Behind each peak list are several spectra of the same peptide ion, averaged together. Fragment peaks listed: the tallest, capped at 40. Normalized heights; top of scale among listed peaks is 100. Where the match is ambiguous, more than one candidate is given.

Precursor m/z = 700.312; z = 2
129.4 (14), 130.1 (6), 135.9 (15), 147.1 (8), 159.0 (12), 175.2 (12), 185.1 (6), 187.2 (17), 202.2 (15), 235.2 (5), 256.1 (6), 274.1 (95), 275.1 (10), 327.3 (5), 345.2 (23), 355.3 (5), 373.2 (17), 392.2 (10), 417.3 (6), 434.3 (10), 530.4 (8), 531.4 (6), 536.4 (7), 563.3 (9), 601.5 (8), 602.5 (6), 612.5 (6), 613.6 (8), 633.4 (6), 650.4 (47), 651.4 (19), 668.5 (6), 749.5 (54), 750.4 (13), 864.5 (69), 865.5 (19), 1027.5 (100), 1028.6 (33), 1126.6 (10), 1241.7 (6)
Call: TGDVYDVSEC[Carbamidomethyl]VR, probability 95%
Backbone bonds with an ion: 9 of 11; Stretches of unproven order: T1-G2, C10-V11
Explained peaks:
129.4 14 n/a
130.1 6 n/a
135.9 15 n/a
147.1 8 n/a
159.0 12 b_2
175.2 12 y_1
185.1 6 n/a
187.2 17 n/a
202.2 15 n/a
235.2 5 n/a
256.1 6 b_3-H2O
274.1 95 b_3 or y_2
275.1 10 n/a
327.3 5 n/a
345.2 23 a_4
355.3 5 b_4-H2O
373.2 17 b_4
392.2 10 n/a
417.3 6 y_3-NH3
434.3 10 y_3
530.4 8 n/a
531.4 6 n/a
536.4 7 b_5
563.3 9 y_4
601.5 8 n/a
602.5 6 n/a
612.5 6 y_10-H2O(2+)
613.6 8 n/a
633.4 6 n/a
650.4 47 y_5
651.4 19 n/a
668.5 6 n/a
749.5 54 y_6
750.4 13 b_7
864.5 69 y_7
865.5 19 y_7 iso1
1027.5 100 y_8
1028.6 33 y_8 iso1
1126.6 10 y_9
1241.7 6 y_10

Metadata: Taxon: Zea mays. Fragmentation mode: HCD. Fragment tolerance: 0.5 m/z.